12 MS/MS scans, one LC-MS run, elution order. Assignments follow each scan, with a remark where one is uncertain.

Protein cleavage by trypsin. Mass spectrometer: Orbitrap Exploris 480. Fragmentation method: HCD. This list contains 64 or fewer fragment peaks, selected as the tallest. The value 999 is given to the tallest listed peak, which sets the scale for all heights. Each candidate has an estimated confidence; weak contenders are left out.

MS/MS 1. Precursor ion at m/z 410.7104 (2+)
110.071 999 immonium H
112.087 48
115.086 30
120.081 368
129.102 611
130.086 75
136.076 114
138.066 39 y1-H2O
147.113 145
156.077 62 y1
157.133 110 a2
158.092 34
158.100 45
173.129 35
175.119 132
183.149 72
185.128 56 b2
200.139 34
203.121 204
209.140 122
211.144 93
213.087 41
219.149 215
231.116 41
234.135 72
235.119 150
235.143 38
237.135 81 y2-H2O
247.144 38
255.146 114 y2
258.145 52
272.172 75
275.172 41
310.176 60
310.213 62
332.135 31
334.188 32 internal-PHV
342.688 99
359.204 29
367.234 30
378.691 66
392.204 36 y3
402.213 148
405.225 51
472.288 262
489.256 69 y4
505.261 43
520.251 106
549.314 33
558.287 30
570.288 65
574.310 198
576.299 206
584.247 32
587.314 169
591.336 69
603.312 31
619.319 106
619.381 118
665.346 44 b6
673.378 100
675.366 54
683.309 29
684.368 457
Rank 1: ALM(ox)PHVH
Estimated confidence: likely, 70%
Alternatives: none

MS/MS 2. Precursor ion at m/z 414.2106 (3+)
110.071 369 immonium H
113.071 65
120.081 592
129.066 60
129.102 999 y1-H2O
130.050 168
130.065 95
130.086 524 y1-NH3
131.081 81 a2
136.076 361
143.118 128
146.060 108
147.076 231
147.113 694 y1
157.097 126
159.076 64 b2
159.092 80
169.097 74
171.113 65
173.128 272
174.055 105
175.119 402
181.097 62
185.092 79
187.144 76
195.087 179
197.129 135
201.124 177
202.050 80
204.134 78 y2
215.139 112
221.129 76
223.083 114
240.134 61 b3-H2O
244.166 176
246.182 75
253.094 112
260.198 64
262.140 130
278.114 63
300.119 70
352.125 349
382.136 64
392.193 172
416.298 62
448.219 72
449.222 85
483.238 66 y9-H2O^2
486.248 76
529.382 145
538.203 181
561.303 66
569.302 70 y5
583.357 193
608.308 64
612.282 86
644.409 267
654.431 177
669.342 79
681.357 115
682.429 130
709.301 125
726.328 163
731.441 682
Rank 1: GTVEGDLHDIGK
Estimated confidence: possible, 40%
Alternatives: GTVEGDIHDIGK [unlikely, 15%]

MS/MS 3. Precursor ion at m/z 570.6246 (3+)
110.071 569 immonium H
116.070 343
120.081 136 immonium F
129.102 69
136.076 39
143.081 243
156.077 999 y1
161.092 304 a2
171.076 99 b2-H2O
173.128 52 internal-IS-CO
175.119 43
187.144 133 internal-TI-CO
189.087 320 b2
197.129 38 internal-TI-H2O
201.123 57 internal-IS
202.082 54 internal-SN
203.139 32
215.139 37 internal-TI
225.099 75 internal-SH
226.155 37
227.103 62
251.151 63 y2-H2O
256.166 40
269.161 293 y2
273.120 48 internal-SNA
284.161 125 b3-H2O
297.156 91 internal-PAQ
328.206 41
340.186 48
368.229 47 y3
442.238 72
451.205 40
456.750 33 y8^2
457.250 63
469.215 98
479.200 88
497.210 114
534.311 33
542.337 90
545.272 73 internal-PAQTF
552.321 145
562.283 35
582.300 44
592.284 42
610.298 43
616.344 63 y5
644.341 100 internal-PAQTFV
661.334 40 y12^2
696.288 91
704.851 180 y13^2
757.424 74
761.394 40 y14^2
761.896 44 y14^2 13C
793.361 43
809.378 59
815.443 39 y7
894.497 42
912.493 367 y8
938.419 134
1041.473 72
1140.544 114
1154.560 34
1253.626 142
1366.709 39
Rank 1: STISNASHPAQTFVLH
Estimated confidence: confident, 99%
Alternatives: none
Matched intensity: 62% | Termini: one end was not made by the enzyme

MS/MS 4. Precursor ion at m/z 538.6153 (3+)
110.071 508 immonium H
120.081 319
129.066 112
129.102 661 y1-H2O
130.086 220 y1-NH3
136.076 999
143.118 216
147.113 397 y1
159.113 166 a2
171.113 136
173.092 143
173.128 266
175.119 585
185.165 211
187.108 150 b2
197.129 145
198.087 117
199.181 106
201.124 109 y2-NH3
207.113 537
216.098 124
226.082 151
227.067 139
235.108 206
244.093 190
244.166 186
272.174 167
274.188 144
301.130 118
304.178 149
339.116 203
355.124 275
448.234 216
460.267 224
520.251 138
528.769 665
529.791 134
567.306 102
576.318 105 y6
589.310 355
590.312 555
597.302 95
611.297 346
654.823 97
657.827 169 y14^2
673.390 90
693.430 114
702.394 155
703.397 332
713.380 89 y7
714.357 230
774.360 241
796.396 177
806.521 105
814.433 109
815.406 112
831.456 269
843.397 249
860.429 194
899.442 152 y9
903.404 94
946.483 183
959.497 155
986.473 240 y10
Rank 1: VSLGGTLSGEHGIGMAK
Estimated confidence: probable, 90%
Alternatives: none
Matched intensity: 20% | Termini: one end was not made by the enzyme

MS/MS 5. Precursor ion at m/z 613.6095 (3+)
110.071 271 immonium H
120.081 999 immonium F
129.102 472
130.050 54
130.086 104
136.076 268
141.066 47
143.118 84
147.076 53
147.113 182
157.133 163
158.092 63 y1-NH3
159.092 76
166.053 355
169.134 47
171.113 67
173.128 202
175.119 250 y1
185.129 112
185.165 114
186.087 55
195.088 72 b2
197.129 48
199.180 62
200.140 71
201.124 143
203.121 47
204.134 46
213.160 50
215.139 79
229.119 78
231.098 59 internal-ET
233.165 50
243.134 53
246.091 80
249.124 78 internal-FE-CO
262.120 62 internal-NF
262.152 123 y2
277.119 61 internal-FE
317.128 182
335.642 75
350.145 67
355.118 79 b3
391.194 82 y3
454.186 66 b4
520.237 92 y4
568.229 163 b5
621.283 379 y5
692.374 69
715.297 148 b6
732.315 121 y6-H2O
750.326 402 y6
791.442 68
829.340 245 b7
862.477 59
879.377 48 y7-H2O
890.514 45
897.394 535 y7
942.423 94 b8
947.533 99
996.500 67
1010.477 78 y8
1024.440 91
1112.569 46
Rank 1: GHC(cam)VNFNIFETEESR
Estimated confidence: confident, 99%
Alternatives: none
Matched intensity: 53% | Termini: one end was not made by the enzyme

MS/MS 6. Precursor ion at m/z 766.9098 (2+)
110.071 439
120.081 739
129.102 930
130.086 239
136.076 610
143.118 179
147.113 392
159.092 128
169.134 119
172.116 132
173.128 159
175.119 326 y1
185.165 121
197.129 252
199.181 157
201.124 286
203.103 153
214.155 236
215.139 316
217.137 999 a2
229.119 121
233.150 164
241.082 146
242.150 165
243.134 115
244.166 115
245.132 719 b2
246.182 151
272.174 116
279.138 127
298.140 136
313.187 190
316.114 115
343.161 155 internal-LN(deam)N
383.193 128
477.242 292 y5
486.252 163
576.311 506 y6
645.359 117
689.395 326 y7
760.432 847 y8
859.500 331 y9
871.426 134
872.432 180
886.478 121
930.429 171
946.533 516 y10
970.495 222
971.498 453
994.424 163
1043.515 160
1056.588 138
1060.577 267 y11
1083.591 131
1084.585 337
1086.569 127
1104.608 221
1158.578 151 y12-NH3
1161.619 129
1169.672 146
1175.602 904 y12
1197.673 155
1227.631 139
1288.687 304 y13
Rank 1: MLLN(deam)NSVAIVTGGSR
Estimated confidence: probable, 95%
Alternatives: none
Matched intensity: 38%

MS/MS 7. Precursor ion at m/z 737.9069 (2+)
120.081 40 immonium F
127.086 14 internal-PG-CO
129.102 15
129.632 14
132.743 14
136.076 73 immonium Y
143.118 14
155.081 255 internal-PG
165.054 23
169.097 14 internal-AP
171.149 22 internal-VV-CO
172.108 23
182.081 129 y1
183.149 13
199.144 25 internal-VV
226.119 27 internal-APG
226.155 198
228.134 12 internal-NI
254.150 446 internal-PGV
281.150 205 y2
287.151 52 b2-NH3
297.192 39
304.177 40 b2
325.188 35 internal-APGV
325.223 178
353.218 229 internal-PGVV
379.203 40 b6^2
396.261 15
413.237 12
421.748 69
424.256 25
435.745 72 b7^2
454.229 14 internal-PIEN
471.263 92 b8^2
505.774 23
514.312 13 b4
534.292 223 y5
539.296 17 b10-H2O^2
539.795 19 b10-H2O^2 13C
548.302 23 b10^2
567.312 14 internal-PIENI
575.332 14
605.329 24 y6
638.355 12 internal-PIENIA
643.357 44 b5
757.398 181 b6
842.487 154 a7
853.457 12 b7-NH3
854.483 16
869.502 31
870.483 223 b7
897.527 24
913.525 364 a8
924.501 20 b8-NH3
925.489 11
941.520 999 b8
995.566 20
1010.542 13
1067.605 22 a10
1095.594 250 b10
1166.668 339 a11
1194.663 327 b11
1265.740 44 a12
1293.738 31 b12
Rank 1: FRPIENIAPGVVY
Estimated confidence: confident, 99%
Alternatives: none
Matched intensity: 87% | Termini: one end was not made by the enzyme

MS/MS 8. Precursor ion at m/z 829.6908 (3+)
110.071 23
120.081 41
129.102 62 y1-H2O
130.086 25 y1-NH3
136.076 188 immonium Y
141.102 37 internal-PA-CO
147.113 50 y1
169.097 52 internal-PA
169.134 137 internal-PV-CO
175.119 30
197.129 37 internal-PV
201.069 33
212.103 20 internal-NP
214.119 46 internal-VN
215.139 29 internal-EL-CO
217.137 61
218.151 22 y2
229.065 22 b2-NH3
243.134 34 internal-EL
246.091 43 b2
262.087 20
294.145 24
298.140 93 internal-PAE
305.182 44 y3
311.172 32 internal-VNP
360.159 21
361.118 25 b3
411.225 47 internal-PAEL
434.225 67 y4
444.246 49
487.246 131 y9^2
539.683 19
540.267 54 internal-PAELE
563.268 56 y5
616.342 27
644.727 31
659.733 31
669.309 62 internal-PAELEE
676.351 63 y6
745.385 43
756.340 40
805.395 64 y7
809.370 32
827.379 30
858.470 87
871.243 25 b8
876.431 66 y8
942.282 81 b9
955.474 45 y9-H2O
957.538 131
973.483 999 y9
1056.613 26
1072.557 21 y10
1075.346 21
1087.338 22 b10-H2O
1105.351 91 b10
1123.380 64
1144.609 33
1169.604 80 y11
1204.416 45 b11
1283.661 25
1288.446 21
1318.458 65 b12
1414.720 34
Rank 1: MNDSGLAEAYVNPVPAELEESAK with an iron(III) ion in place of three protons (+52.911 Da); the site is not settled
Estimated confidence: probable, 90%
Alternatives: none

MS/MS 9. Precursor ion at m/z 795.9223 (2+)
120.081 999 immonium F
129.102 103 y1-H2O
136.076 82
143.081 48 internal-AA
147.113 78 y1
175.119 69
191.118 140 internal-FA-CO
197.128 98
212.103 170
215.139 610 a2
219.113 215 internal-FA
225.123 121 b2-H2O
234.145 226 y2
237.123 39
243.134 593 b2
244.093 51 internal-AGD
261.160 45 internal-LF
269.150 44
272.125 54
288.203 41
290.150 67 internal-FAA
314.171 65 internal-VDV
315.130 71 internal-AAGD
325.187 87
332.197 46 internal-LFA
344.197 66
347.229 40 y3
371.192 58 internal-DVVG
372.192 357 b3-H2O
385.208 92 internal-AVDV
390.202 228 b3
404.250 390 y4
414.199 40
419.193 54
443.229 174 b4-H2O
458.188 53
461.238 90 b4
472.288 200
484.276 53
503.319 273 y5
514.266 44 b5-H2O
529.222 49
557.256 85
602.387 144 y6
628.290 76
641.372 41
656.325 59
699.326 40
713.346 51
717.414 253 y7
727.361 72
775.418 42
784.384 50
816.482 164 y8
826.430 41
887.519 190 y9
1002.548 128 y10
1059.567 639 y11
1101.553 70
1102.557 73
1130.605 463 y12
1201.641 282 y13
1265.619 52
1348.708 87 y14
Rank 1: ELFAAGDAVDVVGISK
Estimated confidence: confident, 99%
Alternatives: none
Matched intensity: 80% | Termini: one end was not made by the enzyme

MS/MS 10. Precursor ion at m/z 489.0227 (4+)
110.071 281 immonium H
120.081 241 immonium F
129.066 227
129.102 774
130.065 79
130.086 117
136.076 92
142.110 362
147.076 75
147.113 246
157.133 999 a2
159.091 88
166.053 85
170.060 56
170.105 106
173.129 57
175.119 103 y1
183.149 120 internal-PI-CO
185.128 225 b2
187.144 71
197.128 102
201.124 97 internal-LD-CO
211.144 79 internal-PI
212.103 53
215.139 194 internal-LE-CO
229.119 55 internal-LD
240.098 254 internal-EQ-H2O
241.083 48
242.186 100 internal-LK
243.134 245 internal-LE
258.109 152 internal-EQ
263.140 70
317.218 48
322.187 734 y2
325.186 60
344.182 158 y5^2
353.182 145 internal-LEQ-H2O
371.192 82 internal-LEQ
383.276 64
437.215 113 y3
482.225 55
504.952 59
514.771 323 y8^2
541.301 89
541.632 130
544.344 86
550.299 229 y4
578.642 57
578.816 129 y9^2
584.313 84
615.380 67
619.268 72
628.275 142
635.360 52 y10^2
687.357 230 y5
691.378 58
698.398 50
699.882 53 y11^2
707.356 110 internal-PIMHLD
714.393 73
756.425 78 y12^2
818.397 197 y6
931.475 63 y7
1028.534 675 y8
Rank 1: ALEQLELKPIMHLDFR
Estimated confidence: confident, 99%
Alternatives: none
Matched intensity: 63% | Termini: one end was not made by the enzyme

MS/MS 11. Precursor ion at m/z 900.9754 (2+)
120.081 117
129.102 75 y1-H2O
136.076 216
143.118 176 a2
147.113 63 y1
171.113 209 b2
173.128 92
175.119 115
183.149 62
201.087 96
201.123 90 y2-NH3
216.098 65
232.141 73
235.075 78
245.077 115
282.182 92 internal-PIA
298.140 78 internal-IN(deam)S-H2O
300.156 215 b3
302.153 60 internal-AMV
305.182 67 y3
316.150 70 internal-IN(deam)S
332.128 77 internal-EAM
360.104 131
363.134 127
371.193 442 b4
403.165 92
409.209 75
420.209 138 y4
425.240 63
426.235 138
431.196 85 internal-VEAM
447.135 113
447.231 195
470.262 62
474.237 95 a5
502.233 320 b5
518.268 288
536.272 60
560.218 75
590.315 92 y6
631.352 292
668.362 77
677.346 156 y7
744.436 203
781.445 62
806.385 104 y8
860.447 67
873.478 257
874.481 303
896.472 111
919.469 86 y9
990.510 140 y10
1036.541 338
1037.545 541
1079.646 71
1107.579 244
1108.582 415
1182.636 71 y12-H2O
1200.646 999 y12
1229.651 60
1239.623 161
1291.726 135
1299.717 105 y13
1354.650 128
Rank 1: AVEAMVPIAIESGIN(deam)SAK
Estimated confidence: confident, 98%
Alternatives: none
Matched intensity: 41%

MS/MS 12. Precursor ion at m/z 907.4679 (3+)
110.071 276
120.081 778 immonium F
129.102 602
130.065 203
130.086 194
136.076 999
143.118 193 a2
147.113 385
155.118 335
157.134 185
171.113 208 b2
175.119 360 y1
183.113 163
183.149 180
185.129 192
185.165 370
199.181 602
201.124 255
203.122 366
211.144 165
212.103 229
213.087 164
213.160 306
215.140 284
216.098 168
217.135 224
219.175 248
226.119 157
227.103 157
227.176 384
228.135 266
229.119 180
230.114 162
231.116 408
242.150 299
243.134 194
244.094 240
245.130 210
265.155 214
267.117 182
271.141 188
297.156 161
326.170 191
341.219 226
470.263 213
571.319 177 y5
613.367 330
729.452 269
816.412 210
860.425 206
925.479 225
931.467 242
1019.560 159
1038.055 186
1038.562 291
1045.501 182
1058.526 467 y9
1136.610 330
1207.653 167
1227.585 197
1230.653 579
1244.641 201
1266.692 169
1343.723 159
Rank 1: VANVNEVIAPELEGLNPFDQPAIDR
Estimated confidence: possible, 55%
Alternatives: none